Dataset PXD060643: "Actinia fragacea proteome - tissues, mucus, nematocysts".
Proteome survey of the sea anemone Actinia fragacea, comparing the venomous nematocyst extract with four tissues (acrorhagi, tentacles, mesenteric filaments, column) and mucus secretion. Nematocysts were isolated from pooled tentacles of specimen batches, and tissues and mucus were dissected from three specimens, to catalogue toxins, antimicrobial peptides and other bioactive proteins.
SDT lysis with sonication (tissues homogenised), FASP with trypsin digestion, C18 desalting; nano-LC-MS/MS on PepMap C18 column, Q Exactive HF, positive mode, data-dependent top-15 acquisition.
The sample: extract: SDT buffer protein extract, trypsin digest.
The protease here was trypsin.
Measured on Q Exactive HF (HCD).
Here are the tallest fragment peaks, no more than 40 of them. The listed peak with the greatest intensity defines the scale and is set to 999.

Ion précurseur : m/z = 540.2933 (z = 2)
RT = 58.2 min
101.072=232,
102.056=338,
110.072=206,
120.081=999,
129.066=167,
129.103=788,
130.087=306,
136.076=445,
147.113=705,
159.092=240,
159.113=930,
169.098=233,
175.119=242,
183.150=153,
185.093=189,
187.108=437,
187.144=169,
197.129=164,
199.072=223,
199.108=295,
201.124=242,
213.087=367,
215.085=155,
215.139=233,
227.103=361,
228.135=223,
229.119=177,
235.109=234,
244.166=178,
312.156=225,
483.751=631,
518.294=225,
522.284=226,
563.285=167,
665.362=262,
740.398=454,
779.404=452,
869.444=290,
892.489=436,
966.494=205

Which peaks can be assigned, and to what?
147.113,y_1 +K
740.398,y_6
869.444,y_7 +E
966.494,y_8 +P
483.751,y_8^2
129.103,y_1-18
130.087,y_1-17
183.150,a_2
102.056,imm. E
120.081,imm. F

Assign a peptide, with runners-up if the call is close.
LPEFVEAFK
Confidence: secure

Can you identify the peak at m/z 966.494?
You are looking at y_8 at m/z 966.494, which corresponds to the last 8 residues (PEFVEAFK), charge 1+.

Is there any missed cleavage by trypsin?
Count: 0.

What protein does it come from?
Uncharacterized protein LOC116288820 (LOC116288820, A0A6P8H8G8, Actinia tenebrosa), residues 496 to 504.

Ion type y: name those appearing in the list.
y1, y6, y7 and y8.